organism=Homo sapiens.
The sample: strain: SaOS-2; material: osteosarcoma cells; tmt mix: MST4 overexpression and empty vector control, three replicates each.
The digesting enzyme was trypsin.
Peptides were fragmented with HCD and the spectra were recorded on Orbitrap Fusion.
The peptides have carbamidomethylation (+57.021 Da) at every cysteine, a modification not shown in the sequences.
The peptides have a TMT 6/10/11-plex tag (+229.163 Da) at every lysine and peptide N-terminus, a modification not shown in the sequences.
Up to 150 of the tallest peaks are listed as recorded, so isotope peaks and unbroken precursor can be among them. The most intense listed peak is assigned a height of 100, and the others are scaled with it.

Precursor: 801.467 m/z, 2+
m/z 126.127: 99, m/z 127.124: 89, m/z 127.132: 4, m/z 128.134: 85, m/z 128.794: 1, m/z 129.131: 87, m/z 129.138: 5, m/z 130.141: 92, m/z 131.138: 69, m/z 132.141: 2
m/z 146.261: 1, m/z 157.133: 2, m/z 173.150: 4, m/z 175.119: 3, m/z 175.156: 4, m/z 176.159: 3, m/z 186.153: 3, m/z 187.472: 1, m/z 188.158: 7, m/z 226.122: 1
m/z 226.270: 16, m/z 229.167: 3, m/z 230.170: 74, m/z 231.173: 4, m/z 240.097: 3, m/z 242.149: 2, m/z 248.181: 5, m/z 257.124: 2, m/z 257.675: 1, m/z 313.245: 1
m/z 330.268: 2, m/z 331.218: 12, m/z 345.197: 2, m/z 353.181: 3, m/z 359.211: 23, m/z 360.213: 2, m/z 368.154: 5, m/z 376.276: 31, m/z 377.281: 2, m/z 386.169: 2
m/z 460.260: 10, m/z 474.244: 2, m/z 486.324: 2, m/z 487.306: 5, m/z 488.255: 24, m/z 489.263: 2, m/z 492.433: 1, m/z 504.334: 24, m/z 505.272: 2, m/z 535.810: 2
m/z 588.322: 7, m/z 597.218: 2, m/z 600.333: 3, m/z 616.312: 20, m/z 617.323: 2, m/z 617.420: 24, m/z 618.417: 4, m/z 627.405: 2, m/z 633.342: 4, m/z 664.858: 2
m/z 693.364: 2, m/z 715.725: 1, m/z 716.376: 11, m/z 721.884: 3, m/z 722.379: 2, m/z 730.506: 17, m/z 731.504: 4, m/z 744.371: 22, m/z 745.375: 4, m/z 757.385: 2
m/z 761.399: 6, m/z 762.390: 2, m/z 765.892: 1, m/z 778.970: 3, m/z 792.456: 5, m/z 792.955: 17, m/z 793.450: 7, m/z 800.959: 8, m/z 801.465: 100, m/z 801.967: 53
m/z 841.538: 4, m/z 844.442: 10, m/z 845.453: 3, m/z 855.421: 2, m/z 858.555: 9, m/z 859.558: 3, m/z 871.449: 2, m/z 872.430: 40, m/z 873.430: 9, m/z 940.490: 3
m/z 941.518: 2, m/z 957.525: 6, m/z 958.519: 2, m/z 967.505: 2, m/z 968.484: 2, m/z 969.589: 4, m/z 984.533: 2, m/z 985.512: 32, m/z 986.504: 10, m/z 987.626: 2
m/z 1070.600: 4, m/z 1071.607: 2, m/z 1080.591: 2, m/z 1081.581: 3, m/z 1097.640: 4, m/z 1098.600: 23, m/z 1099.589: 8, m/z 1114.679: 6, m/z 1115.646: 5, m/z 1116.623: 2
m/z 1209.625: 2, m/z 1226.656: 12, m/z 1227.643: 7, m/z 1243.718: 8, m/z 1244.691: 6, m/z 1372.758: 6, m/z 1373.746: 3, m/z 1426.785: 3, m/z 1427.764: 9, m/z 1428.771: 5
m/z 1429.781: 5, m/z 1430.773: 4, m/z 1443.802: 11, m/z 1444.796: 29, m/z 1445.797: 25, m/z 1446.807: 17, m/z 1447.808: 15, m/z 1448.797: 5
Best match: EEQQQLLQK - confident, 99%
Chemical formula: C64[13C]8H122N16[15N]2O22
Calculated monoisotopic mass: 1600.9190 Da
Intensity explained: 79%
Bonds covered: 8 of 8
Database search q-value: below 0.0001
From protein: General transcription and DNA repair factor IIH helicase/translocase subunit XPB (ERCC3, P19447)
Taxon: Homo sapiens
Residues the ladder does not order: none
Assigned peaks:
  126.127 reporter ion
  127.124 reporter ion
  127.132 reporter ion
  128.134 reporter ion
  129.131 reporter ion
  129.138 reporter ion
  130.141 reporter ion
  131.138 reporter ion
  132.141 reporter ion M+1
  230.170 tag ion
  231.173 tag ion M+1
  242.149 internal QL
  257.124 internal QQ
  331.218 a(1)+
  359.211 b(1)+
  360.213 b(1)+ M+1
  368.154 internal EQQ-H2O
  376.276 y(1)+
  377.281 y(1)+ M+1
  386.169 internal EQQ
  460.260 a(2)+
  486.324 y(2)-H2O+
  487.306 y(2)-NH3+
  488.255 b(2)+
  489.263 b(2)+ M+1
  504.334 y(2)+
  588.322 a(3)+
  616.312 b(3)+
  617.420 y(3)+
  716.376 a(4)+
  730.506 y(4)+
  731.504 y(4)+ M+1
  744.371 b(4)+
  745.375 b(4)+ M+1
  792.456 p-H2O++
  792.955 p-NH3++
  793.450 p-NH3++ M+1
  801.465 p++
  801.967 p++ M+1
  841.538 y(5)-NH3+
  858.555 y(5)+
  859.558 y(5)+ M+1
  872.430 b(5)+
  873.430 b(5)+ M+1
  957.525 a(6)+
  967.505 b(6)-H2O+
  968.484 b(6)-NH3+
  969.589 y(6)-NH3+
  985.512 b(6)+
  1070.600 a(7)+
  1071.607 a(7)+ M+1
  1080.591 b(7)-H2O+
  1081.581 b(7)-NH3+
  1097.640 y(7)-NH3+
  1098.600 b(7)+
  1114.679 y(7)+
  1209.625 b(8)-NH3+
  1226.656 b(8)+
  1243.718 y(8)+